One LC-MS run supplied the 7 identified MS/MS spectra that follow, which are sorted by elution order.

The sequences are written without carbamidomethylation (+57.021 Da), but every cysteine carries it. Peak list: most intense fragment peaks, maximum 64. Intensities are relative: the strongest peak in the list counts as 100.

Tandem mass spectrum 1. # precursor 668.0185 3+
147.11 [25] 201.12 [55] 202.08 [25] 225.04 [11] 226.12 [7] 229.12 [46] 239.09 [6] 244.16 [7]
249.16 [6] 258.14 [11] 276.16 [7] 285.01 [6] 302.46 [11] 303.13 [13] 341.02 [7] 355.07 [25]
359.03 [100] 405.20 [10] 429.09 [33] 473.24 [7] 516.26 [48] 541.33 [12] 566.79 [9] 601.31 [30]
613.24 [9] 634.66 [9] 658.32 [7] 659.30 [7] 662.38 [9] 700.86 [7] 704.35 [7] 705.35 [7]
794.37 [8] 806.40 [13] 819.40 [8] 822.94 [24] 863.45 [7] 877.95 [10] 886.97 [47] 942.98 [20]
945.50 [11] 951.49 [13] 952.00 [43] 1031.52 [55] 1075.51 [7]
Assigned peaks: 147.11 [y(1)], 276.16 [y(2)], 405.20 [y(3)], 601.31 [y(5)], 945.50 [y(8)], 473.24 [y(8)^2], 886.97 [y(15)^2], 951.49 [y(16)^2], 634.66 [y(16)^3], 229.12 [b(2)], 700.86 [b(12)^2], 863.45 [b(15)^2], 258.14 [y(2)-18], 877.95 [y(15)-18^2], 942.98 [y(16)-17^2], 201.12 [a(2)], 952.00 [y(16)^2 isotope]
Best match: VEEAEKIKESEKPVEEK as its M+1 isotope (confidence 90%)
Bonds covered: 7 of 16
Neutral mass: 2001.034 Da (M+1 peak)

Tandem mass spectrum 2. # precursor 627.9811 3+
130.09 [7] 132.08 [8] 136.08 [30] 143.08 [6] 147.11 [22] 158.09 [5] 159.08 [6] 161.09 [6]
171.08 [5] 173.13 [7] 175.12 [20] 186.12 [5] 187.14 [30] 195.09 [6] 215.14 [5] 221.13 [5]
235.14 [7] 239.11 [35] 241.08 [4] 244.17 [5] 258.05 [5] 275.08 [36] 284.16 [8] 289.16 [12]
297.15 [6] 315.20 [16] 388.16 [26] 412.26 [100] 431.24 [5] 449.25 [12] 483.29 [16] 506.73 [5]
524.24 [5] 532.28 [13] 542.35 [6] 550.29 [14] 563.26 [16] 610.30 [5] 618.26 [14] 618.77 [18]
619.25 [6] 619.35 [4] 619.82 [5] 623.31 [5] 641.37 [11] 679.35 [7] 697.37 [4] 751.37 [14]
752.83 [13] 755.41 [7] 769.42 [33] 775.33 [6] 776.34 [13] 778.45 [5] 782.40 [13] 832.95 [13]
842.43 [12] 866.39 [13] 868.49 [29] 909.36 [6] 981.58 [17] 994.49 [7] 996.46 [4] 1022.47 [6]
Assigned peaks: 147.11 [y(1)], 315.20 [y(3)], 412.26 [y(4)], 483.29 [y(5)], 641.37 [y(7)], 755.41 [y(8)], 842.43 [y(9)], 239.11 [b(2)], 449.25 [b(4)], 550.29 [b(5)], 697.37 [b(6)], 130.09 [y(1)-17], 996.46 [y(11)-17], 431.24 [b(4)-18], 532.28 [b(5)-18], 679.35 [b(6)-18], 1022.47 [b(10)-17]
Best match: HTPITFGNGNSNSAAPPAK as its M+1 isotope (confidence 90%); or HTPITFGN[+0.9840]GNSNSAAPPAK (confidence 5%)
Bonds covered: 11 of 18
Neutral mass: 1880.921 Da (M+1 peak)

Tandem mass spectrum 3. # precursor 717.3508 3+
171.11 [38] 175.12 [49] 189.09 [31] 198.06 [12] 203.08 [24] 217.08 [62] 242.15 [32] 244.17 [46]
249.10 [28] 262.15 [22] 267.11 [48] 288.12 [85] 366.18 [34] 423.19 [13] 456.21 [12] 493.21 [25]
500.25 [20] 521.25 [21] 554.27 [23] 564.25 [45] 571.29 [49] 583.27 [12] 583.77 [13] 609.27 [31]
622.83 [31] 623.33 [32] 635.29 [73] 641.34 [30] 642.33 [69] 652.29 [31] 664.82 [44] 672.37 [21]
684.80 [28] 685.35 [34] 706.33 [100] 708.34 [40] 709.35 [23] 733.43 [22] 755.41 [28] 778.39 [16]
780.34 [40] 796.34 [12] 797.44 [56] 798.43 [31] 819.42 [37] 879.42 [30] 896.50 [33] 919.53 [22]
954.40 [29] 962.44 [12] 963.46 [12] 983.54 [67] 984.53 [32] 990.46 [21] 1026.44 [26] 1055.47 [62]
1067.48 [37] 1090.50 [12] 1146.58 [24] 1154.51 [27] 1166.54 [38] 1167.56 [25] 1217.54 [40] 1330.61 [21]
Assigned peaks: 175.12 [y(1)], 493.21 [y(4)], 564.25 [y(5)], 635.29 [y(6)], 706.33 [y(7)], 819.42 [y(8)], 171.11 [b(2)], 242.15 [b(3)], 571.29 [b(7)], 1217.54 [b(12)], 609.27 [b(12)^2], 1330.61 [b(13)], 500.25 [y(5)-64], 642.33 [y(7)-64]
Best match: AVAAGNSCKQDDIIAAANM[+15.9949]GR as its M+1 isotope (confidence 90%)
Bonds covered: 10 of 20
Neutral mass: 2149.031 Da (M+1 peak)

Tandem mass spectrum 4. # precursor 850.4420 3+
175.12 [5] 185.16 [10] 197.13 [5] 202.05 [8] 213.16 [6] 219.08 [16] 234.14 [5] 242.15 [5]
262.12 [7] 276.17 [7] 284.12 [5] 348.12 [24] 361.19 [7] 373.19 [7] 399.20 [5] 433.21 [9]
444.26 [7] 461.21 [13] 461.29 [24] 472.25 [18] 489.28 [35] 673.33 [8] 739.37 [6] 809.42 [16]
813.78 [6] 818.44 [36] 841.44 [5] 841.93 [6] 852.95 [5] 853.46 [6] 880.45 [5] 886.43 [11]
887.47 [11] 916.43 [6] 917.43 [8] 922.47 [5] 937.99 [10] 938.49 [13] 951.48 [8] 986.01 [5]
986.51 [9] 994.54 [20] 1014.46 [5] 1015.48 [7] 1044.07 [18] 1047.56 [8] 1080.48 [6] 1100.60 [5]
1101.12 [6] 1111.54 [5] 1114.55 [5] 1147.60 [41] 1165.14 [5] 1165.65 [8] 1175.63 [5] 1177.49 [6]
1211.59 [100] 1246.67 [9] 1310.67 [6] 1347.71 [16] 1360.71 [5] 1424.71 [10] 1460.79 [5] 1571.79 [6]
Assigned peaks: 234.14 [y(2)], 1047.56 [y(10)], 1175.63 [y(11)], 1246.67 [y(12)], 1347.71 [y(13)], 1460.79 [y(14)], 887.47 [y(17)^2], 937.99 [y(18)^2], 994.54 [y(19)^2], 1044.07 [y(20)^2], 1100.60 [y(21)^2], 1165.14 [y(22)^2], 219.08 [b(2)], 348.12 [b(3)], 461.21 [b(4)], 986.01 [y(19)-17^2], 284.12 [b(3)-64], 433.21 [a(4)], 938.49 [y(18)^2 isotope], 986.51 [y(19)-17^2 isotope], 1165.65 [y(22)^2 isotope]
Best match: AM[+15.9949]EIVLTGQQITAQEAEKSGLVSK as its M+2 isotope (confidence 90%)
Bonds covered: 12 of 23
Neutral mass: 2548.304 Da (M+2 peak)

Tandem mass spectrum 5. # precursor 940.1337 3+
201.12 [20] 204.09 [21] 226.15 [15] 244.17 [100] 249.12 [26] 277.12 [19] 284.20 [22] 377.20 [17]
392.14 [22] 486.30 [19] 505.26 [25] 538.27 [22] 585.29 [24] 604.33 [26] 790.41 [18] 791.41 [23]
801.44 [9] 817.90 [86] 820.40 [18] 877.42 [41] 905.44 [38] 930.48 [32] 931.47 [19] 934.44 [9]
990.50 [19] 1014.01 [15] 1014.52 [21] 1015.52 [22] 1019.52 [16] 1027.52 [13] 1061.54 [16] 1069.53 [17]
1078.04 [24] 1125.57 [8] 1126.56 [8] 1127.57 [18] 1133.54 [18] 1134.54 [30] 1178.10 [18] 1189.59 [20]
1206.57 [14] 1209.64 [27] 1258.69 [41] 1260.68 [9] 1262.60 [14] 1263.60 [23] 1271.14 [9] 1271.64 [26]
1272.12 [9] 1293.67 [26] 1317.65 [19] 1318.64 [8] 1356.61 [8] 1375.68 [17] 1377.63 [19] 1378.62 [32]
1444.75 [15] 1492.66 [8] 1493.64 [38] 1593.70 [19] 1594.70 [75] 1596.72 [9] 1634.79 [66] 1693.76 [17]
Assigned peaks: 244.17 [y(2)], 486.30 [y(5)], 801.44 [y(8)], 1258.69 [y(12)], 1444.75 [y(13)], 791.41 [y(14)^2], 1014.01 [y(18)^2], 1078.04 [y(19)^2], 1127.57 [y(20)^2], 1178.10 [y(21)^2], 1271.14 [y(23)^2], 277.12 [b(2)], 392.14 [b(3)], 226.15 [y(2)-18], 1069.53 [y(19)-17^2], 249.12 [a(2)], 1271.64 [y(23)^2 isotope]
Best match: FEDATVQADMKHWPFNVISDGGKPK as its M+1 isotope (confidence 99%)
Bonds covered: 12 of 24
Neutral mass: 2817.379 Da (M+1 peak)

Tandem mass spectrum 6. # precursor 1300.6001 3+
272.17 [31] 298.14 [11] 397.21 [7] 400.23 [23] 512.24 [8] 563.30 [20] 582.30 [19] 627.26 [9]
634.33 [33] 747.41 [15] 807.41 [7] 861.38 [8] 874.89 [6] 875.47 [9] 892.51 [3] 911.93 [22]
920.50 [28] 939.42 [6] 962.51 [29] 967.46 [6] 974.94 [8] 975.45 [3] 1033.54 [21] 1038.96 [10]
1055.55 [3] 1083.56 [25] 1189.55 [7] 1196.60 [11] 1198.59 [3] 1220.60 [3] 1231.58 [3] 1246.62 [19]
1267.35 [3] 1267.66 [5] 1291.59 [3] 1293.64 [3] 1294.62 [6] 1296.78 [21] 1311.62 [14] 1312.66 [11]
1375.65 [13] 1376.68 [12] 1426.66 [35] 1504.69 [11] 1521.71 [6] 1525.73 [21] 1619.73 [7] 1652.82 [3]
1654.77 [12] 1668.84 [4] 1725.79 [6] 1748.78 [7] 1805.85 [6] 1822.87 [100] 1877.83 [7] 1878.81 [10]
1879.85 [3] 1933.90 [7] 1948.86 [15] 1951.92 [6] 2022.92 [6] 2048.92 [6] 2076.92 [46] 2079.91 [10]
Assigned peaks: 272.17 [y(2)], 400.23 [y(3)], 563.30 [y(4)], 634.33 [y(5)], 747.41 [y(6)], 875.47 [y(7)], 962.51 [y(8)], 1033.54 [y(9)], 1196.60 [y(10)], 1311.62 [y(11)], 1426.66 [y(12)], 1525.73 [y(13)], 1654.77 [y(14)], 1725.79 [y(15)], 1822.87 [y(16)], 911.93 [y(16)^2], 582.30 [b(5)], 807.41 [b(7)], 920.50 [b(8)], 1083.56 [b(9)], 1246.62 [b(10)], 1375.65 [b(11)], 1504.69 [b(12)], 1619.73 [b(13)], 1748.78 [b(14)], 874.89 [b(14)^2], 1877.83 [b(15)], 939.42 [b(15)^2], 1948.86 [b(16)], 974.94 [b(16)^2], 2076.92 [b(17)], 1038.96 [b(17)^2], 1293.64 [y(11)-18], 1294.62 [y(11)-17], 1805.85 [y(16)-17], 1933.90 [y(17)-17], 967.46 [y(17)-17^2], 2048.92 [a(17)], 298.14 [internal-PAE], 397.21 [internal-PAEV], 512.24 [internal-PAEVD], 627.26 [internal-PAEVDD]
Best match: ARPQEPQIYYEEDEEAQPAEVDDYASQIAYQPR as its M+1 isotope (confidence 99%)
Bonds covered: 26 of 32
Neutral mass: 3898.778 Da (M+1 peak)

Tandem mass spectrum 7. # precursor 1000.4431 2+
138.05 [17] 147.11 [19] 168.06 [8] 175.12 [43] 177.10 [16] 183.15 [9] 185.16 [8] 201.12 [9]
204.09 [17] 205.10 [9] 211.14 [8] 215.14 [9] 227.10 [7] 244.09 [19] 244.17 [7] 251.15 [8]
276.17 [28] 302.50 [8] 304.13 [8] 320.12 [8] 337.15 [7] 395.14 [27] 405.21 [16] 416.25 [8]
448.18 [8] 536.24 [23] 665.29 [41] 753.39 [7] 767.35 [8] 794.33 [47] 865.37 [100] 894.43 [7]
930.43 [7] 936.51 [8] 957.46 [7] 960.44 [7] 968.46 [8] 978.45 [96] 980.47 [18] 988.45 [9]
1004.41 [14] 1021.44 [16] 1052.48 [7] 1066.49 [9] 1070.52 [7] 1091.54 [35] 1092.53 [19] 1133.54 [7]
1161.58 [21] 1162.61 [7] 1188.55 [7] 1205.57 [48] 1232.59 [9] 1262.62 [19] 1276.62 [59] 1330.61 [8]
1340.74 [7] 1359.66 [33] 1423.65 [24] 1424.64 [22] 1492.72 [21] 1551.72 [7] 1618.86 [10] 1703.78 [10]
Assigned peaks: 175.12 [y(1)], 276.17 [y(2)], 405.21 [y(3)], 536.24 [y(4)], 665.29 [y(5)], 865.37 [y(7)], 978.45 [y(8)], 1091.54 [y(9)], 1276.62 [y(11)], 1423.65 [y(12)], 1551.72 [y(13)], 205.10 [b(2)], 320.12 [b(3)], 448.18 [b(4)], 794.33 [b(7)], 1021.44 [b(9)], 1205.57 [b(11)], 960.44 [y(8)-18], 1359.66 [y(12)-64], 767.35 [y(13)-18^2], 1004.41 [b(9)-17], 1070.52 [b(10)-64], 1188.55 [b(11)-17], 177.10 [a(2)], 244.09 [internal-DQ]
Best match: GFDQQM[+15.9949]ANIIAEEMETR as its M+1 isotope (confidence 99%)
Bonds covered: 15 of 16
Neutral mass: 1998.872 Da (M+1 peak)

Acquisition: The sample is from Nasonia vitripennis. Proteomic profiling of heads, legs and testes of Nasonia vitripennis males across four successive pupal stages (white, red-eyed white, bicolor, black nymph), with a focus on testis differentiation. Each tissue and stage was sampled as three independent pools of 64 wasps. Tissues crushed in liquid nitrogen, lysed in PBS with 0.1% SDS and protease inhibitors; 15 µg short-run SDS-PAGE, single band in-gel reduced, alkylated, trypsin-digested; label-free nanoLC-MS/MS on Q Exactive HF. Proteins were proteolysed with trypsin. MS/MS acquired on Q Exactive HF.